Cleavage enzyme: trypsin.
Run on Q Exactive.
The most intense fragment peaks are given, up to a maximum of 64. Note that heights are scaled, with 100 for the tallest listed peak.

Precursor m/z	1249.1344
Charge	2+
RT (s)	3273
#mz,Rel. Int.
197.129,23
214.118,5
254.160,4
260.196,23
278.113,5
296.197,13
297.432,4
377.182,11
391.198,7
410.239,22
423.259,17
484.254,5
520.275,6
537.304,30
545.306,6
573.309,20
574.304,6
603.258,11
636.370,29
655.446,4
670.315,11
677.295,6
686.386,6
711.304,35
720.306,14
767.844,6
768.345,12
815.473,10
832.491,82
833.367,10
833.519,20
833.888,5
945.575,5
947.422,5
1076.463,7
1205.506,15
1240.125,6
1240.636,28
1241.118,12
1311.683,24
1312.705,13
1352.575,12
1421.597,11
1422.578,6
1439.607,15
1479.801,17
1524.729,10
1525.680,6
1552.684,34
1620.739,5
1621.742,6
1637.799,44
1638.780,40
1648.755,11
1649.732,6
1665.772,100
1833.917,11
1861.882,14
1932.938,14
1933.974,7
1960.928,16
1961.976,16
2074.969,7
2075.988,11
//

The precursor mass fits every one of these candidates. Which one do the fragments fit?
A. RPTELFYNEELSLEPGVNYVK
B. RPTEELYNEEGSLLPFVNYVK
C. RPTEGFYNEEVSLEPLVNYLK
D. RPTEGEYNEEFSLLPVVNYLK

Candidate D, RPTEGEYNEEFSLLPVVNYLK.

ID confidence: very strong
Peak annotations: {"y2": 260.196, "y3": 423.259, "y4": 537.304, "y5": 636.370, "y7": 832.491, "y8": 945.575, "b2": 254.160, "b4": 484.254, "b6": 670.315, "b8": 947.422, "b9": 1076.463, "b10": 1205.506, "b10^2": 603.258, "b11": 1352.575, "b12": 1439.607, "b12^2": 720.306, "b13": 1552.684, "b14": 1665.772, "b16": 1861.882, "y4-NH3": 520.275, "y7-NH3": 815.473, "b12-H2O": 1421.597, "b12-NH3": 1422.578, "b12-H2O^2": 711.304, "b13-H2O^2": 767.844, "b14-NH3": 1648.755, "precursor-H2O^2": 1240.125, "PV internal": 197.129, "VN internal": 214.118, "YN internal": 278.113, "PVV internal": 296.197, "VNY internal": 377.182, "NYL internal": 391.198, "PVVN internal": 410.239, "PVVNYL internal": 686.386}